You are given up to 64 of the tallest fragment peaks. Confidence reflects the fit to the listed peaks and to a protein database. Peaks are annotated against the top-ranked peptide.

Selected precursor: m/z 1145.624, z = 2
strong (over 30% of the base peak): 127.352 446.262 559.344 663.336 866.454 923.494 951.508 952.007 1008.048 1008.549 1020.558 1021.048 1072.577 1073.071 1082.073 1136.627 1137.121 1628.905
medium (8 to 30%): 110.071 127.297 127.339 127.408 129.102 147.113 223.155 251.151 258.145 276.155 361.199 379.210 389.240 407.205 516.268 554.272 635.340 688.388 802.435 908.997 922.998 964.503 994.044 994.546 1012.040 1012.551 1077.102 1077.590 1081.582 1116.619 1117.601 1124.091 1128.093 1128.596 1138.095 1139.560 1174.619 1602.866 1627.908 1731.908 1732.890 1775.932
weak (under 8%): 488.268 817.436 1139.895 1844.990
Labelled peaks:
imm H 110.07
y1-H2O 129.10
y1 147.11
a2 223.16
b2 251.15
y2-H2O 258.15
y2 276.16
b3-H2O 361.20
b3 379.21
y3 389.24
y4 446.26
b4 516.27
y5 559.34
a5 635.34
b5 663.34
y6 688.39
y7 817.44
b14++ 866.45
b15++ 923.00
b15++ isotope 923.49
b16++ 951.51
b16++ isotope 952.01
y8 964.50
b17++ 1008.05
b17++ isotope 1008.55
y17-NH3++ 1012.04
y17++ 1020.56
b18++ 1072.58
b18++ isotope 1073.07
y18++ 1077.10
y9 1077.59
b9 1116.62
p-H2O++ 1136.63
p-NH3++ 1137.12
y10 1174.62
b13 1602.87
y14 1627.91
y14 isotope 1628.91
b14 1731.91
b15 1844.99
Match: HIQHFPVRTPIFEELGIEK, very strong
Molecular formula: C107H164N28O28 | Calculated mass: 2289.2270 Da | Bonds covered: 15 of 18 | Protein match: Ribonuclease G (Amuc_0541, B2UP09) | Taxon: Akkermansia muciniphila | Stretches of unproven order: P6-T9

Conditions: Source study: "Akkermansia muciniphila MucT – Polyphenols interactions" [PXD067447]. The sample originates from Akkermansia muciniphila ATCC BAA-835. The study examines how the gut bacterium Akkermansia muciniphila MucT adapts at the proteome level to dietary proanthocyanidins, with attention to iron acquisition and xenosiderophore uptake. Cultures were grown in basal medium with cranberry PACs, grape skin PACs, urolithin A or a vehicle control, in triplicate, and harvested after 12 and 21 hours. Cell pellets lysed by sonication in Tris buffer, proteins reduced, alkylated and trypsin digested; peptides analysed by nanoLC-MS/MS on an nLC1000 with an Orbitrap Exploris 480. Experimental condition: strain: MucT (ATCC BAA-835); material: cells; medium: basal medium; treatment: vehicle control; time: 12 h. Protease: trypsin. MS/MS on Orbitrap Exploris 480, fragmentation by HCD.